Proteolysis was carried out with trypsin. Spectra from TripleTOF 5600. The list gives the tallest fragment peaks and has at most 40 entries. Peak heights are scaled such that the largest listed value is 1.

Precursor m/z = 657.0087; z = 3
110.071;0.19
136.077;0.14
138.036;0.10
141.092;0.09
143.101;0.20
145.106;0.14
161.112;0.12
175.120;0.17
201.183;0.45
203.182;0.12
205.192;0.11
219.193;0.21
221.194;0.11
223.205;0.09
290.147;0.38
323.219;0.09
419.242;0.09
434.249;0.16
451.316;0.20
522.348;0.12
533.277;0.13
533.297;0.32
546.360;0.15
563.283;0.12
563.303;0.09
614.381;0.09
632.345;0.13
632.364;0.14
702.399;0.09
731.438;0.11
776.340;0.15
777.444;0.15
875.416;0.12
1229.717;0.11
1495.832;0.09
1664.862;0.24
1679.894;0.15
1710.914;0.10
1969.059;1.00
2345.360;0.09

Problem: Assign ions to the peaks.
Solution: 175.120 = y1 +R; 290.147 = y2 +D; 776.340 = y6; 875.416 = y7 +V; 434.249 = b1 +(+304.21)-E; 563.303 = b2 +E; 1969.059 = parent

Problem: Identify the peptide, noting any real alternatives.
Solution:
1. (+304.21)-EEVK(+304.21)VEIEDDR	firm, 99%